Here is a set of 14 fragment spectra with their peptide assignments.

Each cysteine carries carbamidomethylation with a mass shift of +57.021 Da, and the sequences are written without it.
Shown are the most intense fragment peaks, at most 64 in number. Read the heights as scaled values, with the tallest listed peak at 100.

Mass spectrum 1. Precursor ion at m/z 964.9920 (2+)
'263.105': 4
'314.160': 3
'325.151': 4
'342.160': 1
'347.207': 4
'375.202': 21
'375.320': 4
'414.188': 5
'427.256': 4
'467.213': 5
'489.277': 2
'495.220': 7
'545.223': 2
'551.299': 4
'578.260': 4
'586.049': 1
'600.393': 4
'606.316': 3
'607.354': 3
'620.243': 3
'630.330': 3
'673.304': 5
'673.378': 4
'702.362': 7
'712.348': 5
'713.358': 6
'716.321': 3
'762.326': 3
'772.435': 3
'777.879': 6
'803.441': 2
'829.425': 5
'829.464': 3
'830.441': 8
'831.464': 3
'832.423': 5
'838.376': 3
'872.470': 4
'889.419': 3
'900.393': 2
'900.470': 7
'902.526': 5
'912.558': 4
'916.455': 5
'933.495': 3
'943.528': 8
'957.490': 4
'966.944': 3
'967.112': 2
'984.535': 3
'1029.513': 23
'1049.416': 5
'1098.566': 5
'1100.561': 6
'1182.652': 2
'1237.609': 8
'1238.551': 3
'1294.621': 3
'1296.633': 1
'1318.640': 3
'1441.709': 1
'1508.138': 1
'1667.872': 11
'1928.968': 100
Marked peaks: 347.207 -> a3 | 375.202 -> b3 | 712.348 -> y13-H2O 2+ | 777.879 -> y14 2+ | 829.425 -> b7 | 832.423 -> b15-H2O 2+ | 900.470 -> b8 | 1029.513 -> y9 | 1098.566 -> b10 | 1100.561 -> y10 | 1237.609 -> y11 | 1294.621 -> y12 | 1441.709 -> y13 | 1667.872 -> y15 | 1928.968 -> p
Possible identities:
- NFLIFGHAPTPEELDTK, probability 0.99

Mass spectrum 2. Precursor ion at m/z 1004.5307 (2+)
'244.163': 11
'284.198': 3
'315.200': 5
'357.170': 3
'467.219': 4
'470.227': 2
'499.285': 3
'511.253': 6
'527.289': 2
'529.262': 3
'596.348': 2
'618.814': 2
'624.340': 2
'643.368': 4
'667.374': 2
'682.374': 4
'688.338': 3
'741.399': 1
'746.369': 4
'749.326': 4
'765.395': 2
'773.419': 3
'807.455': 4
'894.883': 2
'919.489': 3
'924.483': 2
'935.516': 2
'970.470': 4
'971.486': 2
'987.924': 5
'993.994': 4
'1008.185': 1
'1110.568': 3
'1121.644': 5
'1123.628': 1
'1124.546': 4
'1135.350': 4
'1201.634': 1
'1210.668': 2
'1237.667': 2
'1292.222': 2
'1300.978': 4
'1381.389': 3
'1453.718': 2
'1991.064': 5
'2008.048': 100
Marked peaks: 244.163 -> y2 | 284.198 -> b3 | 315.200 -> y3 | 527.289 -> b5 | 618.814 -> b11 2+ | 643.368 -> y7 | 741.399 -> y14 2+ | 919.489 -> y17 2+ | 1121.644 -> y11 | 2008.048 -> p
Possible identities:
- GLINELCSHVIESAGIAPK, probability 0.90

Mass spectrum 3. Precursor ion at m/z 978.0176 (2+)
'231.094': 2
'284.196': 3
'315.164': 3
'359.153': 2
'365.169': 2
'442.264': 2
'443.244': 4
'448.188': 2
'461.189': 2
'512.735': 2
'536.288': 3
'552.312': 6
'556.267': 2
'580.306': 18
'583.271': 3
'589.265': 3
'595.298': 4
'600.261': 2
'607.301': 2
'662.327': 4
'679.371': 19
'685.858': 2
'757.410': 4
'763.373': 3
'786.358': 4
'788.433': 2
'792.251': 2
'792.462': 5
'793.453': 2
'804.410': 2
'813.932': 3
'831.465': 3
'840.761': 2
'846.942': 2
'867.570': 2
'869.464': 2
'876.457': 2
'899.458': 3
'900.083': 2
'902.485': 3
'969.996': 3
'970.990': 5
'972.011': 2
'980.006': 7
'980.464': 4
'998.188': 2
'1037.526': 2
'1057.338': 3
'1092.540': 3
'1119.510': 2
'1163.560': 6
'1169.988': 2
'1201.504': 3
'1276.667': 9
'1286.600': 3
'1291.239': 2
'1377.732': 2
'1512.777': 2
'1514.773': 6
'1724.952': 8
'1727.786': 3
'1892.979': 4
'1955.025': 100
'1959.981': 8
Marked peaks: 231.094 -> b2 | 284.196 -> internal-VLA | 443.244 -> b4 | 552.312 -> a5 | 580.306 -> b5 | 662.327 -> y5 | 679.371 -> b6 | 763.373 -> y6 | 792.462 -> b7 | 876.457 -> y7 | 1092.540 -> y9 | 1163.560 -> y10 | 1276.667 -> y11 | 1512.777 -> y13 | 1724.952 -> y15 | 1955.025 -> p
Possible identities:
- TEVLHVLADTLTLMNER, probability 0.99

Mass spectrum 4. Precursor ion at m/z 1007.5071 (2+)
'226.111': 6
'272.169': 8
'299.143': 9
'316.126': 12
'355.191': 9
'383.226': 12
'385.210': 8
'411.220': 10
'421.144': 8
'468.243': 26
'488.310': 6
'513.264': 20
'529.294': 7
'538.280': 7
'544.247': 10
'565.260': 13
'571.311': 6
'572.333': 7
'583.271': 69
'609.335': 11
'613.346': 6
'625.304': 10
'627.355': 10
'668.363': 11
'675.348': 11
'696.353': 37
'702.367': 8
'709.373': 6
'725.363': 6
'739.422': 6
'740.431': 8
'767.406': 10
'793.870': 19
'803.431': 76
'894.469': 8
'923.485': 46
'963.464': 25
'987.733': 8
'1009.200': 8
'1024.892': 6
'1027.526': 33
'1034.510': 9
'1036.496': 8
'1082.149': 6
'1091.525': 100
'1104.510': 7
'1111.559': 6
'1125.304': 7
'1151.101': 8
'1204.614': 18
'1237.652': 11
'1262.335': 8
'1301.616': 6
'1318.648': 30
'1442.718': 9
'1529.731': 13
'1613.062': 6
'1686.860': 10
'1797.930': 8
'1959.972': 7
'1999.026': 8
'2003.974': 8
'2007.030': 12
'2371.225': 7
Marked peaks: 383.226 -> a4 | 385.210 -> internal-VIGD | 411.220 -> b4 | 468.243 -> b5 | 488.310 -> y4 | 544.247 -> internal-PAM(+15.99)LD | 565.260 -> b6-H2O | 583.271 -> b6 | 668.363 -> a7 | 696.353 -> b7 | 793.870 -> y15-NH3 2+ | 803.431 -> y7 | 923.485 -> b9 | 963.464 -> y8 | 1027.526 -> y10-CH4SO | 1034.510 -> y9 | 1091.525 -> y10 | 1204.614 -> y11 | 1301.616 -> y12-NH3 | 1318.648 -> y12 | 1529.731 -> y14-NH3 | 1797.930 -> y17-H2O
Possible identities:
- (-17.03)-QSVIGDINIGACPAM(+15.99)LDLK, probability 0.99

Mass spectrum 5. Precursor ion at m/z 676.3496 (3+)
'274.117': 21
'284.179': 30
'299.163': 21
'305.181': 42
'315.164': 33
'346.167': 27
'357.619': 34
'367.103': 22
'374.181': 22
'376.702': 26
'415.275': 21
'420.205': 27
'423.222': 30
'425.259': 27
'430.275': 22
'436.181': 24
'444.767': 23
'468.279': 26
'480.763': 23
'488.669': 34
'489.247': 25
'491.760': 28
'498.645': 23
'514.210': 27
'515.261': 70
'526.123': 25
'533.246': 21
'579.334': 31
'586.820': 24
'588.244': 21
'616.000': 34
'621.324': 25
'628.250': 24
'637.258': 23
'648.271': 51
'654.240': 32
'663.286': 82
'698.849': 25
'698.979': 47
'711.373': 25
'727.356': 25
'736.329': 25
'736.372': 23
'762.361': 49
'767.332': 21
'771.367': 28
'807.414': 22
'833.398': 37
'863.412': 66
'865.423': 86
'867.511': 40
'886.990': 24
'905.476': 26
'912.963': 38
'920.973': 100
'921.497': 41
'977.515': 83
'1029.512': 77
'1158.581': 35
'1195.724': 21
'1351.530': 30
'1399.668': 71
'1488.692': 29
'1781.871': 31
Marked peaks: 305.181 -> y3 | 315.164 -> internal-TVN | 420.205 -> y4 | 663.286 -> y6 | 762.361 -> y7 | 863.412 -> y8 | 905.476 -> b10-H2O | 920.973 -> y18 2+ | 1399.668 -> y13
Possible identities:
- SVGTAVLHGTIQTVNEDTGK, probability 0.90

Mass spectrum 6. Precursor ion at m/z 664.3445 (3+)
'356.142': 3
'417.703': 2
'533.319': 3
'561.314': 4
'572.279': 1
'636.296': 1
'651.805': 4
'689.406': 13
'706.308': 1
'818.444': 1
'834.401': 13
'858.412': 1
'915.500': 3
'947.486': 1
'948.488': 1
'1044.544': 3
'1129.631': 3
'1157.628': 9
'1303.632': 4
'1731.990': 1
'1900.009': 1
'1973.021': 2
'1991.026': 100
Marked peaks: 356.142 -> internal-PEE | 417.703 -> y7 2+ | 533.319 -> a5 | 561.314 -> b5 | 636.296 -> y5 | 689.406 -> b6 | 834.401 -> y7 | 915.500 -> b8 | 947.486 -> y8 | 1044.544 -> b9 | 1129.631 -> a10 | 1157.628 -> b10 | 1991.026 -> p
Possible identities:
- RYAGLKPEELPTCESLK, probability 0.90

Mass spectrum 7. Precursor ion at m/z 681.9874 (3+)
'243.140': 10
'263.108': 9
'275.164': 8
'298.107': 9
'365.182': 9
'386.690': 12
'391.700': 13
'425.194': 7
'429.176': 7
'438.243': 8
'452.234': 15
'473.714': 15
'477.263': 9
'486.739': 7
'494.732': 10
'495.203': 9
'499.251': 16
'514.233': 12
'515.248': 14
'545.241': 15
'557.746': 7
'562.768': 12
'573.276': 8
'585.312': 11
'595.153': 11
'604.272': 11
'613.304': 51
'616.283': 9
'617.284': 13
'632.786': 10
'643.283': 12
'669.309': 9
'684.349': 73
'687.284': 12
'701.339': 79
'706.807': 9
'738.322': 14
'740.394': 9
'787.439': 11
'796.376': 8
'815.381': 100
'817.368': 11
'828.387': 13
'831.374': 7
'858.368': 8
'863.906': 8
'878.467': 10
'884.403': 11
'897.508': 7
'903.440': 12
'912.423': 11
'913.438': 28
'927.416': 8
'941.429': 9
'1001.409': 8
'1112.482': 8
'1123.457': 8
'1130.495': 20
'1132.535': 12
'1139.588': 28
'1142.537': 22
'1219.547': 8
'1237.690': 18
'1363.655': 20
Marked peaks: 514.233 -> b5 | 562.768 -> y12-H2O 2+ | 585.312 -> a6 | 613.304 -> b6 | 684.349 -> b7 | 701.339 -> y6 | 815.381 -> b8 | 884.403 -> b9-H2O | 913.438 -> y19 2+ | 941.429 -> b10-H2O | 1112.482 -> b13-H2O | 1130.495 -> b13 | 1142.537 -> y12
Possible identities:
- AFTHGVAMSGGGGVNMASHQK, probability 0.90

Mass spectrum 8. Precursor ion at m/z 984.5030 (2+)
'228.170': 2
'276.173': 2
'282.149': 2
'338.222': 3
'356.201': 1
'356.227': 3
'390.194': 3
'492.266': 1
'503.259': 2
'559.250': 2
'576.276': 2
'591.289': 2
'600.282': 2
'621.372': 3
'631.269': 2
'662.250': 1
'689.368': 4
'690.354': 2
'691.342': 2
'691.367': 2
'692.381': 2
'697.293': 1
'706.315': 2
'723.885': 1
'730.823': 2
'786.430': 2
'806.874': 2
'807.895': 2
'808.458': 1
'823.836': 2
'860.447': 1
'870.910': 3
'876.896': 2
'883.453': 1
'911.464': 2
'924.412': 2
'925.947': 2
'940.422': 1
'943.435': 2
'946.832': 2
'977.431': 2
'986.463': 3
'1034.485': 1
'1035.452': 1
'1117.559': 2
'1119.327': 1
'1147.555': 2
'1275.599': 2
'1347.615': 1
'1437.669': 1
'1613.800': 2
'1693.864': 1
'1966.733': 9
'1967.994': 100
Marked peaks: 228.170 -> b2 | 338.222 -> b3-H2O | 356.227 -> b3 | 390.194 -> y3 | 559.250 -> y4-NH3 | 576.276 -> y4 | 621.372 -> b6 | 689.368 -> y5 | 870.910 -> y15 2+ | 911.464 -> b16 2+ | 1347.615 -> y11 | 1693.864 -> b15 | 1967.994 -> p
Possible identities:
- KVQPPAADMNQVIWDQK, probability 0.90

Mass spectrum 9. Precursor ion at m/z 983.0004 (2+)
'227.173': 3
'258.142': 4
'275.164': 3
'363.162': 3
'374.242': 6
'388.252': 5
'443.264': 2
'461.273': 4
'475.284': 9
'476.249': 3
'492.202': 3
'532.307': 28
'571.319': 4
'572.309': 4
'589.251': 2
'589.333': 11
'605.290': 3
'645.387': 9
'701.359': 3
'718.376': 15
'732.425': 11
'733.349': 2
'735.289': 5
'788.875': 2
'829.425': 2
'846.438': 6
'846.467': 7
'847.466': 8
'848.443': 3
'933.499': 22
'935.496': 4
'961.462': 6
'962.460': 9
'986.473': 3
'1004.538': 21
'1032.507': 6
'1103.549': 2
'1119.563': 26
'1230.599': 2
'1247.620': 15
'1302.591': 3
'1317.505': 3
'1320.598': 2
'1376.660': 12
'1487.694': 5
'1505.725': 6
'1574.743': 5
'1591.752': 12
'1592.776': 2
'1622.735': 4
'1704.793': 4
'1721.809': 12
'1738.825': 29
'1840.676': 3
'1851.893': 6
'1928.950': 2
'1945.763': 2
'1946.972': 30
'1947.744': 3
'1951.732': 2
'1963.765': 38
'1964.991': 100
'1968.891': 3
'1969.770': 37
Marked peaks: 227.173 -> b2 | 258.142 -> y2-NH3 | 374.242 -> b3 | 388.252 -> y3 | 443.264 -> b4-H2O | 461.273 -> b4 | 475.284 -> y4 | 476.249 -> internal-LFSQ | 532.307 -> y5 | 571.319 -> b5-H2O | 572.309 -> b5-NH3 | 589.333 -> b5 | 645.387 -> y6 | 701.359 -> b6-NH3 | 718.376 -> b6 | 732.425 -> y7 | 846.438 -> b7 | 846.467 -> y8 | 933.499 -> y9 | 961.462 -> b8 | 1004.538 -> y10 | 1032.507 -> b9 | 1119.563 -> y11 | 1230.599 -> y12-NH3 | 1247.620 -> y12 | 1302.591 -> b12-H2O | 1320.598 -> b12 | 1376.660 -> y13 | 1487.694 -> y14-NH3 | 1574.743 -> y15-NH3 | 1591.752 -> y15 | 1721.809 -> y16-NH3 | 1738.825 -> y16 | 1851.893 -> y17 | 1964.991 -> p
Possible identities:
- LLFSQEQDASNSLGSLQK, probability 0.99

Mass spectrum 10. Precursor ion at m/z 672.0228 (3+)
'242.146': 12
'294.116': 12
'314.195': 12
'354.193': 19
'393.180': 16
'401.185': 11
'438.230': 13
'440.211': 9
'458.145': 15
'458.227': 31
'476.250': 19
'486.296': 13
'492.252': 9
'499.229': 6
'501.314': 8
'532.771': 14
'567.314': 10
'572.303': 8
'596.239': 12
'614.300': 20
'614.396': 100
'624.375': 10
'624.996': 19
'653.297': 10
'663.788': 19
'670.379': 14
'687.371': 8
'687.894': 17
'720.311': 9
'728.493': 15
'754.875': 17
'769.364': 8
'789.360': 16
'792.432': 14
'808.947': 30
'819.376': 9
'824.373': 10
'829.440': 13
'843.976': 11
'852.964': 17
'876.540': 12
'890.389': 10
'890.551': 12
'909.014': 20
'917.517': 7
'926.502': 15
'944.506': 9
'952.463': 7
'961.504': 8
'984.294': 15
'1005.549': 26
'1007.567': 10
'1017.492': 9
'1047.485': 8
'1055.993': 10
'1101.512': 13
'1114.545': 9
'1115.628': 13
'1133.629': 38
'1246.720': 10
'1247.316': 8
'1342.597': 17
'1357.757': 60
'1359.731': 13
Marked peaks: 458.227 -> internal-SEIQ | 501.314 -> y4 | 567.314 -> y9 2+ | 614.396 -> y5 | 687.894 -> y11 2+ | 808.947 -> y13 2+ | 890.551 -> y7 | 1115.628 -> y9-H2O | 1133.629 -> y9 | 1246.720 -> y10 | 1357.757 -> y11-NH3
Possible identities:
- YFSEIQIQDYILTRPK, probability 0.90

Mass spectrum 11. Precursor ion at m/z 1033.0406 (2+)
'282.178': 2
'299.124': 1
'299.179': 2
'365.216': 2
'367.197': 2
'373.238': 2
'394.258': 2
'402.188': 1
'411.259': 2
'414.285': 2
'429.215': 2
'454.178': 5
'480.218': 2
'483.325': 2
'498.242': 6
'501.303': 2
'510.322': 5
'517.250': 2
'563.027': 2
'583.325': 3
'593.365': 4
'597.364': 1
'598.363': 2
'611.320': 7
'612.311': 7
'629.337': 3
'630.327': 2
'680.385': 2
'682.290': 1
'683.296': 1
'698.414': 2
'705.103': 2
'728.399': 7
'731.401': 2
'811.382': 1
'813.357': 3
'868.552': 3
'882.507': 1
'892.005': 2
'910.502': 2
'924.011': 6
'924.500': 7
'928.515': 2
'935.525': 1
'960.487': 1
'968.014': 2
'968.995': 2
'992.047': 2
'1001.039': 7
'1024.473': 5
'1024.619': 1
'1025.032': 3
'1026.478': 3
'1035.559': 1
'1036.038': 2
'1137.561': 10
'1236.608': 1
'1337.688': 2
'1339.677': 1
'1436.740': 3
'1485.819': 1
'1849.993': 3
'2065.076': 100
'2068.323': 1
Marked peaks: 411.259 -> internal-PLSI | 429.215 -> b4 | 454.178 -> y3 | 498.242 -> b5-H2O | 611.320 -> b6-H2O | 629.337 -> b6 | 682.290 -> y5 | 728.399 -> b7 | 892.005 -> y16-CH4SO 2+ | 910.502 -> b9-H2O | 924.011 -> y16 2+ | 928.515 -> b9 | 1001.039 -> p-CH4SO 2+ | 1024.473 -> y8 | 1137.561 -> y9 | 1337.688 -> y11 | 1436.740 -> y12 | 2065.076 -> p
Possible identities:
- MSPLSIVTVLVDKIDM(+15.99)CK, probability 0.90

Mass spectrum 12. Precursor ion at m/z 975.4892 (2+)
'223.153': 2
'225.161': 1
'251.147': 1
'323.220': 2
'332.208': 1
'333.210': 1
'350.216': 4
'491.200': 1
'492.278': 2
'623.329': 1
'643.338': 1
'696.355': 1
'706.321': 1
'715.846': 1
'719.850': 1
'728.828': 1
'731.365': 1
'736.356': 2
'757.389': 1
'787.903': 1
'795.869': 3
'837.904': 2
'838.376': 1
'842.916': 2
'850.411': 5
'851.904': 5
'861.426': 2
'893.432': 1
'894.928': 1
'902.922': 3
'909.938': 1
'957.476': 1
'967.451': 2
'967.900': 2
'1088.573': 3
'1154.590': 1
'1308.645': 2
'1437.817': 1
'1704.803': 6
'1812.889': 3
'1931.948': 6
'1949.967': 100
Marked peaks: 223.153 -> a2 | 251.147 -> b2 | 332.208 -> b3-H2O | 350.216 -> b3 | 492.278 -> y4 | 736.356 -> y6 | 842.916 -> b14-H2O 2+ | 850.411 -> y14 2+ | 851.904 -> b14 2+ | 893.432 -> b15-H2O 2+ | 1088.573 -> y9-H2O | 1308.645 -> y11 | 1812.889 -> y15
Possible identities:
- HLVYESDKNKDEMLTK, probability 0.90

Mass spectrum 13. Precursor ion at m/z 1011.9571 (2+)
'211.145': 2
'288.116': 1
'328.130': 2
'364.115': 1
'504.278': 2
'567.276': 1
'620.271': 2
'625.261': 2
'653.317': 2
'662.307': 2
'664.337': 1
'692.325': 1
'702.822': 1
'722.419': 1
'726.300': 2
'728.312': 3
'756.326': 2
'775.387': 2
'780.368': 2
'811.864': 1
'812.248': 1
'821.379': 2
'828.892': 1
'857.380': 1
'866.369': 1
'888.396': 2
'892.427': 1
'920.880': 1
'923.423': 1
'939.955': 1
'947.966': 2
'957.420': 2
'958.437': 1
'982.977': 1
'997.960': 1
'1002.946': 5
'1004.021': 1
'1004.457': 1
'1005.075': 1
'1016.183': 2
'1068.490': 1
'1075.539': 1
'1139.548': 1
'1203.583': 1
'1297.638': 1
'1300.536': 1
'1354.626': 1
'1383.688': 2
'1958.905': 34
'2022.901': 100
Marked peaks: 625.261 -> y5 | 662.307 -> y6-CH4SO | 702.822 -> y12 2+ | 726.300 -> y6 | 756.326 -> b7 | 775.387 -> y7-CH4SO | 811.864 -> y14 2+ | 821.379 -> y7-H2O | 1002.946 -> p-H2O 2+ | 1203.583 -> y11-CH4SO | 2022.901 -> p
Possible identities:
- IASEM(+15.99)AHEAVELTSSEM(+15.99)R, probability 0.90

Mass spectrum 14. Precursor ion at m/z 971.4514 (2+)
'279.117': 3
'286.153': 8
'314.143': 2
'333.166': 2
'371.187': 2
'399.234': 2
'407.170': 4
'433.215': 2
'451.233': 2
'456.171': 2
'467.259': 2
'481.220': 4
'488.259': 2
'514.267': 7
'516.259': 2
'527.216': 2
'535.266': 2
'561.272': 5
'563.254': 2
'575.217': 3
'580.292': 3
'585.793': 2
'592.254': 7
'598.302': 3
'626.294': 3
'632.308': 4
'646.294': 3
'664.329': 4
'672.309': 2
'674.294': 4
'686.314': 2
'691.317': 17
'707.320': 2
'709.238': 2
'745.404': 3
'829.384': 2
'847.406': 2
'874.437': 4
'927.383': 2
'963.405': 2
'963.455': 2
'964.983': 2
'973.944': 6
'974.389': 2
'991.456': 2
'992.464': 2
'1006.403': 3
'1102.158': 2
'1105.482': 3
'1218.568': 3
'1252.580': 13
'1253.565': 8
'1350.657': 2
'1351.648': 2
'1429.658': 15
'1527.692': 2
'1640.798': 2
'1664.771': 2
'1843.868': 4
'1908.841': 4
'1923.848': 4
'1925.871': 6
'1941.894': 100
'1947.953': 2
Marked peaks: 279.117 -> b2 | 407.170 -> b3 | 575.217 -> b5-NH3 | 592.254 -> b5 | 626.294 -> y10 2+ | 674.294 -> b6-NH3 | 691.317 -> b6 | 829.384 -> y6-H2O | 847.406 -> y6 | 991.456 -> y8 | 1350.657 -> y11 | 1941.894 -> p
Possible identities:
- FMQGQVPYGSWYDHVK, probability 0.90

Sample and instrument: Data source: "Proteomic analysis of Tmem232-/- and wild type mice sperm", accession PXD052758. Taxonomy: Mus musculus. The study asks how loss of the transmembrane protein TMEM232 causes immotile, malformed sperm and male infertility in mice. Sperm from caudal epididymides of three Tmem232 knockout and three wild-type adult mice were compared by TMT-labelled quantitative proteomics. Peptides were generated by digestion with trypsin. Acquisition instrument: timsTOF Pro. Peaks come from MaxQuant's processed lists, in which most multiply charged fragments are given as 1+.